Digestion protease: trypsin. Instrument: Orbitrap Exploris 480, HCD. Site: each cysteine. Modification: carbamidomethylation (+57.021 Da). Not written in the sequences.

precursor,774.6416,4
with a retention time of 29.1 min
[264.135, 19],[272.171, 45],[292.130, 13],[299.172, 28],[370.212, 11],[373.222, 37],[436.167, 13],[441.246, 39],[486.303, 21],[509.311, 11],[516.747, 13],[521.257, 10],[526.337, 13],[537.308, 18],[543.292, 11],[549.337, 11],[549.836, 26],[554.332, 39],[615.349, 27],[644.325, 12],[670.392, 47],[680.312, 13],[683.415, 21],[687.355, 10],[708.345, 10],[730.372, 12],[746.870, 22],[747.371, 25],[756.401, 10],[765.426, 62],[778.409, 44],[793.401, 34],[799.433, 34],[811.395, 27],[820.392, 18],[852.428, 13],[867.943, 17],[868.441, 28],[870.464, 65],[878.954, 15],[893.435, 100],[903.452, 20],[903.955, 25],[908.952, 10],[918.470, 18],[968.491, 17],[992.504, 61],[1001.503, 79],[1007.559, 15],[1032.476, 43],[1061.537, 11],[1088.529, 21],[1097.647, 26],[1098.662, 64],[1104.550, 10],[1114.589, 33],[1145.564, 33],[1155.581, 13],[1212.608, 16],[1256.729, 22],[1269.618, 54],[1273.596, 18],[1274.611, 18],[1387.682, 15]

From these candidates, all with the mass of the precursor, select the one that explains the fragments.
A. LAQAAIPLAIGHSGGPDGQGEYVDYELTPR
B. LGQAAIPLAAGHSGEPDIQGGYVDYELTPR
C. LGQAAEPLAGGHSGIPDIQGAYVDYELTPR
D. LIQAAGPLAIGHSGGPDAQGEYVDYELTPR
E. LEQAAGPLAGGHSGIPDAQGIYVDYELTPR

LGQAAIPLAAGHSGEPDIQGGYVDYELTPR, choice B.

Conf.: 99%
Annotation:
272.171 → y2
299.172 → b3
370.212 → b4
373.222 → y3
441.246 → b5
486.303 → y4
526.337 → a6
537.308 → b6-NH3
554.332 → b6
615.349 → y5
687.355 → b15 2+
746.870 → y13-H2O 2+
747.371 → y13-NH3 2+
778.409 → y6
793.401 → b17 2+
893.435 → y7
992.504 → y8
1155.581 → y9
1212.608 → y10
1269.618 → y11